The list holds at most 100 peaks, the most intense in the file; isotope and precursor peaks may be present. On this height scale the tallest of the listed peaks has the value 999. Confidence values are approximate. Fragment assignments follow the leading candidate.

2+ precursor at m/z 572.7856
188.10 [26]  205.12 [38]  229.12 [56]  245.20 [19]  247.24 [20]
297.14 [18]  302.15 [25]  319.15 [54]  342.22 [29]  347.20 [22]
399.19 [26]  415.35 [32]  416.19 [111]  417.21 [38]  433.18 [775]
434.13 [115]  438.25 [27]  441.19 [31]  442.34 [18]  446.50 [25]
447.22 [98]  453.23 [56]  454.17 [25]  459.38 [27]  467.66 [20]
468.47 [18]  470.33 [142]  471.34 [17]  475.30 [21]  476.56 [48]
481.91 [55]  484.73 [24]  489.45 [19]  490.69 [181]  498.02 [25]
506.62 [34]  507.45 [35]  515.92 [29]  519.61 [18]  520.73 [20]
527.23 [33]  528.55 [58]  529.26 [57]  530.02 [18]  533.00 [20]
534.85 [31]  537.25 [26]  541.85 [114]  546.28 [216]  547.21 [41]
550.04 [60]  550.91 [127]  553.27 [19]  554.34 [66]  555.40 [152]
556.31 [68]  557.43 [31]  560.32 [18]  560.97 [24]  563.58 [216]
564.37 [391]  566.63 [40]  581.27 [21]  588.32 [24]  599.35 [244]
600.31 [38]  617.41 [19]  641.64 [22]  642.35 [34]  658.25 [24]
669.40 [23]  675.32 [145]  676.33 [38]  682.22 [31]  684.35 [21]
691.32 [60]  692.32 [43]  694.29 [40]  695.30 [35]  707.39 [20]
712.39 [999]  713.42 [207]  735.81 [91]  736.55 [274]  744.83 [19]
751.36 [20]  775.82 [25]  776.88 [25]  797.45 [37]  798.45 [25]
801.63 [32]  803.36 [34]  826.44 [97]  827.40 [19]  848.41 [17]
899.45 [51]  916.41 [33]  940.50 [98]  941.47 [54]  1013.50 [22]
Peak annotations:
  205.12 y1 +W
  319.15 y2 +N
  433.18 y3 +N
  546.28 y4 +I
  675.32 y5 +E
  803.36 y6 +Q
  916.41 y7 +L
  229.12 b2 +LD
  342.22 b3 +L
  470.33 b4 +Q
  599.35 b5 +E
  712.39 b6 +I
  826.44 b7 +N
  940.50 b8 +N
  302.15 y2-NH3
  416.19 y3-NH3
  529.26 y4-NH3
  658.25 y5-NH3
  899.45 y7-NH3
  1013.50 y8-H2O
  453.23 b4-NH3
  581.27 b5-H2O
  694.29 b6-H2O
  563.58 precursor-H2O++
  417.21 y3-NH3 isotope
  434.13 y3 isotope
  471.34 b4 isotope
  547.21 y4 isotope
  600.31 b5 isotope
  676.33 y5 isotope
  713.42 b6 isotope
  827.40 b7 isotope
  941.47 b8 isotope
Suggested sequence: LDLQEINNW, probability 99%
Mods: none
Chemical formula: C51H77N13O17
Calculated mass: 1143.5560 Da
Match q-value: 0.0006
From protein: Pigment epithelium-derived factor (SERPINF1, P36955)
Location: 175-183
Protein's organism: Homo sapiens
Cleavage: one end was not made by the enzyme
Residues the ladder does not order: L1-D2

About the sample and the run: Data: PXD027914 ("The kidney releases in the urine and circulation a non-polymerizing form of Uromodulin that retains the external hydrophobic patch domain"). The sample was sourced from Homo sapiens. Conditions of this sample: method: Orbitrap Fusion Lumos, chymotrypsin digest, CID. Digestion was done with chymotrypsin. Fragmentation = CID. The fragment scans are low resolution (about ±0.5 m/z).